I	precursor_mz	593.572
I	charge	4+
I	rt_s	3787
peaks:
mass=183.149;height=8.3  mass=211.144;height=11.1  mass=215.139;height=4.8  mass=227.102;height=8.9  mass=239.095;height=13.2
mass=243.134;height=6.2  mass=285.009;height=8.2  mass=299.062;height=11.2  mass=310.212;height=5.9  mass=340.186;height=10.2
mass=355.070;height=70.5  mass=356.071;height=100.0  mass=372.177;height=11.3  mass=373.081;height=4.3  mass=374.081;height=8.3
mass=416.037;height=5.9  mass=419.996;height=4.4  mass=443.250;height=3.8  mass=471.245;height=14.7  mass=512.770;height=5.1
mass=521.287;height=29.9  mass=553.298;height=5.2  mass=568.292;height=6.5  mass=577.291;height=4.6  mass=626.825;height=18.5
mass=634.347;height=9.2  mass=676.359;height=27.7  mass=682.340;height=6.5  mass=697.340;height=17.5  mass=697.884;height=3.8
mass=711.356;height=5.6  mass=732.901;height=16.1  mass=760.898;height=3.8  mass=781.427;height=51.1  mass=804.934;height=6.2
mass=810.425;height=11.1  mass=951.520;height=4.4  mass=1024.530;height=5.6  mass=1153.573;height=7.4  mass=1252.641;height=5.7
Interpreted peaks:
y4	553.298
y5	682.340
y8	1024.530
y8++	512.770
y9	1153.573
y9++	577.291
y10	1252.641
y10++	626.825
y11++	676.359
y12++	732.901
y13++	781.427
y13+++	521.287
y16+++	634.347
b2	243.134
b3	372.177
b4	471.245
b5	568.292
b6	697.340
b7	810.425
a2	215.139
a4	443.250
int LP-CO	183.149
int LP	211.144
int PE	227.102
int PLV	310.212
int PEL	340.186
Putative peptide: IEEVPELPLVVEDKVEGYK(cm)K (confidence 65%); alternatively IEEVPELPLVVEDKVEGYKK(cm) (confidence 5%); alternatively something unlisted (confidence 30%)
Precursor neutral mass: 2370.259 Da

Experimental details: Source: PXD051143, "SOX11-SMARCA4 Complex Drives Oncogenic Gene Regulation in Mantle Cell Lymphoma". Source species: Homo sapiens. Experimental condition: strain: JVM2; material: nuclear protein extract; genotype: BioID2 only (control); treatment: doxycycline 0.1 ug/mL and biotin 50 uM; time: 24 h; extract: streptavidin pull-down of biotinylated proteins. Digestion protease: trypsin. Run on Orbitrap Fusion Lumos, fragmented with HCD.